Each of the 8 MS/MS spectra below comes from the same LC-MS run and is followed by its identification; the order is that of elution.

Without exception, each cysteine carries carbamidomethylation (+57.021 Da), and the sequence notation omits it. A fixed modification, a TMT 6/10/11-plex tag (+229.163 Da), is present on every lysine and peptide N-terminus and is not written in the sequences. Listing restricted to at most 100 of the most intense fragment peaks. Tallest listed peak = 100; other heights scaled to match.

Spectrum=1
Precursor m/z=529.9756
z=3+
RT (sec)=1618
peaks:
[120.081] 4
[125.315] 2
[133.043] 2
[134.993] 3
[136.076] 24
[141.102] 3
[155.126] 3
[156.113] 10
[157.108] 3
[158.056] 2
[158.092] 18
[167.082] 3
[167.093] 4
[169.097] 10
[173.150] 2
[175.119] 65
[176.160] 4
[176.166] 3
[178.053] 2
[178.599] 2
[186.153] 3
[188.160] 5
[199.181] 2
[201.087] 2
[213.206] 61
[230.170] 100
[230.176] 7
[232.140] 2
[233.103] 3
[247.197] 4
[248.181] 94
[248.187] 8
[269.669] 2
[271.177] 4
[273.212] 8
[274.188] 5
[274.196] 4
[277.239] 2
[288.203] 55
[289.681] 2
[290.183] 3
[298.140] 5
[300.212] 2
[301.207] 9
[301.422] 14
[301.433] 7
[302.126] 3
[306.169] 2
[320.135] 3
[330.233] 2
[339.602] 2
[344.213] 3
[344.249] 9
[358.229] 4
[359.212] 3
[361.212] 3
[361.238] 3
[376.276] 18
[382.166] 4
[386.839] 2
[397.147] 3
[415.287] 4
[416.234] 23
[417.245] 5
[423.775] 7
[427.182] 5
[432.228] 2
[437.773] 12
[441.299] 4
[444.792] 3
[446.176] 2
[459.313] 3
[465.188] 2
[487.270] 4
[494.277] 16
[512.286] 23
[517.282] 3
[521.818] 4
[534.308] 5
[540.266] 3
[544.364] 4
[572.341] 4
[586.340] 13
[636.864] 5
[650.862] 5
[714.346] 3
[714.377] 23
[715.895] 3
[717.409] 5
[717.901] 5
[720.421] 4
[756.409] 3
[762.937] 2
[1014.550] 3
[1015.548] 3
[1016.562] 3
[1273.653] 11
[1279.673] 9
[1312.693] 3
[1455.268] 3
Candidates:
1. ADTKPAEELR: confident, 99%
Assignments: {"y1-H2O": 157.108, "y1-NH3": 158.092, "y1": 175.119, "tag ion": 230.170, "y2-NH3": 271.177, "a1": 273.212, "y2": 288.203, "internal PAE": 298.140, "b1": 301.207, "b2": 416.234, "y3": 417.245, "internal PAEE": 427.182, "b4++": 437.773, "b3": 517.282, "b6++": 521.818, "internal PAEEL": 540.266, "b7++": 586.340, "b8++": 650.862, "y6": 714.377}

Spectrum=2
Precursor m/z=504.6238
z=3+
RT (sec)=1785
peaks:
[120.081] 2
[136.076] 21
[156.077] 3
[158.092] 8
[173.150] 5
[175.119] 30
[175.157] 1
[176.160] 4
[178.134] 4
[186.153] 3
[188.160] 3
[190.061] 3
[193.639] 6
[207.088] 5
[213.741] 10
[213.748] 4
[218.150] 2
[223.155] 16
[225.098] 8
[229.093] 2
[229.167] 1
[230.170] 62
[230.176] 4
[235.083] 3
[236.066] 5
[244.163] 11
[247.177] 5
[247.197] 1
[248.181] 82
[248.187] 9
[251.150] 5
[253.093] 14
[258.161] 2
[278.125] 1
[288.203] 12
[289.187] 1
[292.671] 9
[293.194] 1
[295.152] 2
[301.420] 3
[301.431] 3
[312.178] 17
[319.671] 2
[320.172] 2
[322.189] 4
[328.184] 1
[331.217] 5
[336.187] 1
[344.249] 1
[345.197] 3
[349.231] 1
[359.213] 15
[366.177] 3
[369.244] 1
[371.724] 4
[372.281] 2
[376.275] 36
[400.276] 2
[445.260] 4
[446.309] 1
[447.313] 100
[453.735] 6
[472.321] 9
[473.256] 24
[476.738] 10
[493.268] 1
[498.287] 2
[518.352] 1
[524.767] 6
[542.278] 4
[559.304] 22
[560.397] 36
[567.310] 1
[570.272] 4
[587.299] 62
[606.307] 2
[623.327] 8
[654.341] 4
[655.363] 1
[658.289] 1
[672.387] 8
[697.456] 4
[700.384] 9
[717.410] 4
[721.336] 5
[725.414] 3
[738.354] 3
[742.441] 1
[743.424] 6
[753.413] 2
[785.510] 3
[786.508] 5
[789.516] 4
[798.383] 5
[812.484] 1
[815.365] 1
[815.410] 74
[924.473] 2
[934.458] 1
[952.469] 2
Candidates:
1. ENNIDHIAK: confident, 99%
Assignments: {"internal HI-CO": 223.155, "internal DH-CO": 225.098, "internal NN": 229.093, "tag ion": 230.170, "internal HI": 251.150, "internal DH": 253.093, "internal HIA": 322.189, "a1": 331.217, "y4++": 349.231, "b1": 359.213, "internal IDH": 366.177, "y1": 376.275, "a2": 445.260, "y2": 447.313, "b2": 473.256, "b6++": 476.738, "b7-NH3++": 524.767, "a3": 559.304, "y3": 560.397, "b3-NH3": 570.272, "b3": 587.299, "a4": 672.387, "y4": 697.456, "b4": 700.384, "b5-NH3": 798.383, "y5": 812.484, "b5": 815.410, "a6": 924.473, "b6-H2O": 934.458, "b6": 952.469}

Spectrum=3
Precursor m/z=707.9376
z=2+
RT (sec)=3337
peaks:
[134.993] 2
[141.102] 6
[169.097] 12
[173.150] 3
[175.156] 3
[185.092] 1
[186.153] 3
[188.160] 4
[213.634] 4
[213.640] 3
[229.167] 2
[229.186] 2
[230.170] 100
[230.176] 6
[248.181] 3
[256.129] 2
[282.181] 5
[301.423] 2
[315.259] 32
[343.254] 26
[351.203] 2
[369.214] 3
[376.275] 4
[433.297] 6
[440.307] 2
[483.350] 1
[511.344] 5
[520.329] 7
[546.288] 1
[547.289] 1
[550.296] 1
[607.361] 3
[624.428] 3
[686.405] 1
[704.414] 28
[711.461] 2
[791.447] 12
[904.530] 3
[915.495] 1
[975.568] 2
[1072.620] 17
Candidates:
1. IPALSPSSGK: confident, 99%
Assignments: {"internal PA-CO": 141.102, "internal PA": 169.097, "internal SP": 185.092, "tag ion": 230.170, "internal PAL": 282.181, "a1": 315.259, "b1": 343.254, "internal PALS": 369.214, "y1": 376.275, "y2": 433.297, "b2": 440.307, "a3": 483.350, "b3": 511.344, "y3": 520.329, "y4": 607.361, "b4": 624.428, "y5-H2O": 686.405, "y5": 704.414, "b5": 711.461, "y6": 791.447, "y7": 904.530, "y8": 975.568, "y9": 1072.620}

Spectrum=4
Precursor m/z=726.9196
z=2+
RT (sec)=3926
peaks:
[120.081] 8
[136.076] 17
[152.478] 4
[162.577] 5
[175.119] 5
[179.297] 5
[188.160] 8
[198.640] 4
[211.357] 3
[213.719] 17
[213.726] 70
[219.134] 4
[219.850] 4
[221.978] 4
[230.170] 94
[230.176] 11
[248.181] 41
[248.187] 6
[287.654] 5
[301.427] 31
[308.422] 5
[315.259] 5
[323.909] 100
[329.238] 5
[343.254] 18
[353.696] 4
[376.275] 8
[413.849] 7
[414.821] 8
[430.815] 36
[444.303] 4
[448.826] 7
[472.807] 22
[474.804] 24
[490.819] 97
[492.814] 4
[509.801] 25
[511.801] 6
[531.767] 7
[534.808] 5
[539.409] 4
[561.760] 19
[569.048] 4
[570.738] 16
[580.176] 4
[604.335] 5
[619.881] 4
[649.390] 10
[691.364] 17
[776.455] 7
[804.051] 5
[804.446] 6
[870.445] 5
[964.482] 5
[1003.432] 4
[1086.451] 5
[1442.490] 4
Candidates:
1. LTCSICLK: fairly confident, 90%
Assignments: {"tag ion": 230.170, "a1": 315.259, "b1": 343.254, "y1": 376.275, "b2": 444.303, "b3": 604.335, "y3": 649.390, "b4": 691.364, "a5": 776.455, "b5": 804.446, "b6": 964.482}

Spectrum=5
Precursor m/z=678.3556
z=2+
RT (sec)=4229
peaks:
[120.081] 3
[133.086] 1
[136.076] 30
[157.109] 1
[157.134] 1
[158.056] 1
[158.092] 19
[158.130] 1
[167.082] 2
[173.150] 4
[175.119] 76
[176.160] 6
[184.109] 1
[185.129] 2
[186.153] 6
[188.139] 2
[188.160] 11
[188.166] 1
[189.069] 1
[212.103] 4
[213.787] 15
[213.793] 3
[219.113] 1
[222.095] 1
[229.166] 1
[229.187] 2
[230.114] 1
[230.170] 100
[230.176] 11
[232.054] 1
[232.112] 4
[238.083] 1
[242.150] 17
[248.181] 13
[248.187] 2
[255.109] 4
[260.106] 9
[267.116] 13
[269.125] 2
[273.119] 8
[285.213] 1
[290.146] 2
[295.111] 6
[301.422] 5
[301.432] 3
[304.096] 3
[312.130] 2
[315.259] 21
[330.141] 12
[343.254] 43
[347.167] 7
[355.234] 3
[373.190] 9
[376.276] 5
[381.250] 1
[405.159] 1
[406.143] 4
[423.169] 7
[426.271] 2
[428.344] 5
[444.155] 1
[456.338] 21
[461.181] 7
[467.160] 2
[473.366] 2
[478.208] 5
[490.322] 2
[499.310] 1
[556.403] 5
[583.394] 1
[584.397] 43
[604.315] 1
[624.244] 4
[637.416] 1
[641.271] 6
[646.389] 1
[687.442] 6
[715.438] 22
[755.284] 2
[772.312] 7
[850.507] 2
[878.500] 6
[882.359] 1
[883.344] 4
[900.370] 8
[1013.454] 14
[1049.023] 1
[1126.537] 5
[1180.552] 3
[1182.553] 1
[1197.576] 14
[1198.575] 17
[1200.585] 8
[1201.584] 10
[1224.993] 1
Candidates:
1. LIQMYMGDR: confident, 99%
Assignments: {"imm Y": 136.076, "y1-H2O": 157.109, "y1-NH3": 158.092, "y1": 175.119, "internal MG": 189.069, "tag ion": 230.170, "internal QM-CO": 232.112, "internal IQ": 242.150, "internal QM": 260.106, "internal MY-CO": 267.116, "y2-NH3": 273.119, "y2": 290.146, "internal MY": 295.111, "internal MGD": 304.096, "y5-H2O++": 312.130, "a1": 315.259, "y3-NH3": 330.141, "b1": 343.254, "y3": 347.167, "internal IQM": 373.190, "internal QMY": 423.169, "a2": 428.344, "b2": 456.338, "y4-NH3": 461.181, "internal YMGD": 467.160, "y4": 478.208, "a3": 556.403, "b3": 584.397, "y5-NH3": 624.244, "y5": 641.271, "a4": 687.442, "b4": 715.438, "y6-NH3": 755.284, "y6": 772.312, "a5": 850.507, "b5": 878.500, "y7-H2O": 882.359, "y7-NH3": 883.344, "y7": 900.370, "y8": 1013.454}

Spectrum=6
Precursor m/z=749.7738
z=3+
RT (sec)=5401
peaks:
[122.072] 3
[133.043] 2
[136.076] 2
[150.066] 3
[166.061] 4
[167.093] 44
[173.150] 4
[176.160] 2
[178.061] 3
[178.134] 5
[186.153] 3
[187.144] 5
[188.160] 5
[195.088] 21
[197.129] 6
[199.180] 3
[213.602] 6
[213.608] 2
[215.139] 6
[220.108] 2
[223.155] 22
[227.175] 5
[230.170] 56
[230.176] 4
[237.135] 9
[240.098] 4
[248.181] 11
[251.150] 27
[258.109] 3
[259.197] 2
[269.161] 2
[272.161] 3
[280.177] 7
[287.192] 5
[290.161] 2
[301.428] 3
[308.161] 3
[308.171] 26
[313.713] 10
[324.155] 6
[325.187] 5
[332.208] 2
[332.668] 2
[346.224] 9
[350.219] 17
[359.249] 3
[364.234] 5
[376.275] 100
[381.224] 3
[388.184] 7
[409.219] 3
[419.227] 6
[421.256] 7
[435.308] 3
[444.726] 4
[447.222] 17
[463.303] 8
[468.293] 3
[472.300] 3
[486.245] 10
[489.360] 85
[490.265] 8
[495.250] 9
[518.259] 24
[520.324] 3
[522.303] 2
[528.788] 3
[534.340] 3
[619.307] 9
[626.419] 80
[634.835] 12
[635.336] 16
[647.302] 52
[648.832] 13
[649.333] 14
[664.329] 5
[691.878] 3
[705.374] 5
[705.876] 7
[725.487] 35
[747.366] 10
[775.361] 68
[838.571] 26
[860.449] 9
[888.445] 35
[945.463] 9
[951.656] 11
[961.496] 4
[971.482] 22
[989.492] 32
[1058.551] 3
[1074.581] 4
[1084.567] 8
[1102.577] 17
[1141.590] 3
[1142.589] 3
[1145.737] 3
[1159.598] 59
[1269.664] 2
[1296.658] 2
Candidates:
1. GCAEQLTLGHLLVHLK: confident, 99%
Assignments: {"imm C(cam)": 133.043, "internal GH-CO": 167.093, "internal LT-CO": 187.144, "internal GH": 195.088, "internal LT-H2O": 197.129, "internal LL-CO": 199.180, "internal LT": 215.139, "internal HL-CO": 223.155, "internal LL": 227.175, "tag ion": 230.170, "internal VH": 237.135, "internal EQ-H2O": 240.098, "internal HL": 251.150, "internal EQ": 258.109, "a1": 259.197, "internal TLG": 272.161, "b1": 287.192, "internal LGH": 308.171, "y3++": 313.713, "internal LVH": 350.219, "y1-NH3": 359.249, "internal HLL": 364.234, "y1": 376.275, "internal TLGH": 409.219, "a2": 419.227, "internal LGHL": 421.256, "b2": 447.222, "internal HLLV": 463.303, "y2": 489.360, "a3": 490.265, "b3": 518.259, "a4": 619.307, "y3": 626.419, "b4": 647.302, "b10++": 648.832, "b10++ iso1": 649.333, "b11++": 705.374, "b11++ iso1": 705.876, "y4": 725.487, "a5": 747.366, "b5": 775.361, "y5": 838.571, "a6": 860.449, "b6": 888.445, "y6": 951.656, "a7": 961.496, "b7-H2O": 971.482, "b7": 989.492, "a8": 1074.581, "b8-H2O": 1084.567, "b8": 1102.577, "b9-H2O": 1141.590, "b9-H2O iso1": 1142.589, "y8": 1145.737, "b9": 1159.598, "b10": 1296.658}

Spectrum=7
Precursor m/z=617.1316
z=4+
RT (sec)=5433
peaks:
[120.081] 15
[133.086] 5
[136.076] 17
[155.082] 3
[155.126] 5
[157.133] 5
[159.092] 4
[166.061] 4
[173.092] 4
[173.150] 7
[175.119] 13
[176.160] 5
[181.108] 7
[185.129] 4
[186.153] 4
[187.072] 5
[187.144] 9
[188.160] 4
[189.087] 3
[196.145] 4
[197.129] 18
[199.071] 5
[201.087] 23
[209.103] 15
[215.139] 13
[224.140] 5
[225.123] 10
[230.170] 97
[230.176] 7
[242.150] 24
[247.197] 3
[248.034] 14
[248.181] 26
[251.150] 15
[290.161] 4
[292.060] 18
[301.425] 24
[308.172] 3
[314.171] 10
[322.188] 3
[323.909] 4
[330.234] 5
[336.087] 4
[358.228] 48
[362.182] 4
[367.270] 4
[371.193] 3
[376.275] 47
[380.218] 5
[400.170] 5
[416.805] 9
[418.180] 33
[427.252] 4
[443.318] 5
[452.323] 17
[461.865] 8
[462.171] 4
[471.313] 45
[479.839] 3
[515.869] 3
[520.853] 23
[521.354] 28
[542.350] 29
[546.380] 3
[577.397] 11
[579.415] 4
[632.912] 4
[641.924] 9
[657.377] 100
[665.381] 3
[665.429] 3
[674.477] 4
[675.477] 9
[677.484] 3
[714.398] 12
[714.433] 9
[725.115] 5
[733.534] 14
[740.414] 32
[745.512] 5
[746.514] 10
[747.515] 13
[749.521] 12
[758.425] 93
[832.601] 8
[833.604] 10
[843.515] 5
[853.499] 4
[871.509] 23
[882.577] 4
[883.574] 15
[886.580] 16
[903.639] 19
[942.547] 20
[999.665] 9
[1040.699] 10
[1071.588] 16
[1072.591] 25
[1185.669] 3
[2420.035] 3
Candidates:
1. QLADTLAELQLHAVKK: confident, 99%
Assignments: {"internal LA-CO": 157.133, "internal AE-CO": 173.092, "internal HA-CO": 181.108, "internal LA": 185.129, "internal AD": 187.072, "internal TL-CO": 187.144, "internal TL-H2O": 197.129, "internal AE": 201.087, "internal HA": 209.103, "internal TL": 215.139, "tag ion": 230.170, "internal LQ": 242.150, "internal LH": 251.150, "internal HAV": 308.172, "internal LAE": 314.171, "internal LHA": 322.188, "a1": 330.234, "b1": 358.228, "y2++": 367.270, "internal ELQ": 371.193, "y1": 376.275, "y3++": 416.805, "internal LAEL": 427.252, "a2": 443.318, "y4++": 452.323, "b2": 471.313, "y5++": 520.853, "y5++ iso1": 521.354, "b3": 542.350, "y6++": 577.397, "y7-NH3++": 632.912, "b4": 657.377, "internal HAVK": 665.429, "y2": 733.534, "b5-H2O": 740.414, "b5": 758.425, "y3": 832.601, "a6": 843.515, "b6-H2O": 853.499, "b6": 871.509, "y4": 903.639, "b7": 942.547, "y5": 1040.699, "b8": 1071.588}

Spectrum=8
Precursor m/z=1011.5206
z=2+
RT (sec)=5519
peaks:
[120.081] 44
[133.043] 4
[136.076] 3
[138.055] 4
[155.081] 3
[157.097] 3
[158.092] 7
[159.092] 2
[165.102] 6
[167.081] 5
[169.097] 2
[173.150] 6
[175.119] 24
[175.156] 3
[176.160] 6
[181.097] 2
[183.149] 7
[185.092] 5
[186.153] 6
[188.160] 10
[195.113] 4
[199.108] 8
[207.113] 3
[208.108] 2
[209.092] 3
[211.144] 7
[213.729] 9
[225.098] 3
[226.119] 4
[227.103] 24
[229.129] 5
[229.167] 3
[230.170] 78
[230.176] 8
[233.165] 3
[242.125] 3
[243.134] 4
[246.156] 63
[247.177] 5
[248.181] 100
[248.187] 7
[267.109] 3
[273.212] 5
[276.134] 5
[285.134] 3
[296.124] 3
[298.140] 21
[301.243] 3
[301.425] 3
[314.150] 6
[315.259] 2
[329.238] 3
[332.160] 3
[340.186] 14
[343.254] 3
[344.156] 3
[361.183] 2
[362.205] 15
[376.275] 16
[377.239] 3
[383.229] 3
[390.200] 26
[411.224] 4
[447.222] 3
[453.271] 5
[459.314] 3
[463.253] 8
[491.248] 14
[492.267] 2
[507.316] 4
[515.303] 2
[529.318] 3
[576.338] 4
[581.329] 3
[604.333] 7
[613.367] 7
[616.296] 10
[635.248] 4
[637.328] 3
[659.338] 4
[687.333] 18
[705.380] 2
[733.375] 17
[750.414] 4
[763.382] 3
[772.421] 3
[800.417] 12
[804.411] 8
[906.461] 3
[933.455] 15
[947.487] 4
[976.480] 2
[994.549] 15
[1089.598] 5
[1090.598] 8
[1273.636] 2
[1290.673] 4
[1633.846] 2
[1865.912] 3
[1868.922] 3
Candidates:
1. CTIEAEPLEIIYDAR: fairly confident, 90%
Assignments: {"imm C(cam)": 133.043, "imm Y": 136.076, "y1-NH3": 158.092, "y1": 175.119, "y2-NH3": 229.129, "tag ion": 230.170, "y2": 246.156, "internal AEP": 298.140, "internal EPL": 340.186, "y3-NH3": 344.156, "y3": 361.183, "a1": 362.205, "b1": 390.200, "internal AEPL": 411.224, "internal PLEI": 453.271, "a2": 463.253, "b2": 491.248, "a3": 576.338, "b3": 604.333, "y5": 637.328, "a4": 705.380, "b4": 733.375, "y6": 750.414, "b5": 804.411, "b6": 933.455, "y9": 1089.598}

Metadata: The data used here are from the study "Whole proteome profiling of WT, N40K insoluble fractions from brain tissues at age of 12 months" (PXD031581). The sample originates from Mus musculus. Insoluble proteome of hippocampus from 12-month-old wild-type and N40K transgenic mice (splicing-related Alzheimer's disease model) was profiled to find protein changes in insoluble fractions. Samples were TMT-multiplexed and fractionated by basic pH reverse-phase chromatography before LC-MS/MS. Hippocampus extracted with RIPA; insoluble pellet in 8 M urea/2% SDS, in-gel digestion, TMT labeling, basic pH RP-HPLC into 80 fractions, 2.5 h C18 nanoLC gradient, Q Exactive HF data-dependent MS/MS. Proteolysis: trypsin. Precursors were fragmented using HCD; instrument: Q Exactive HF.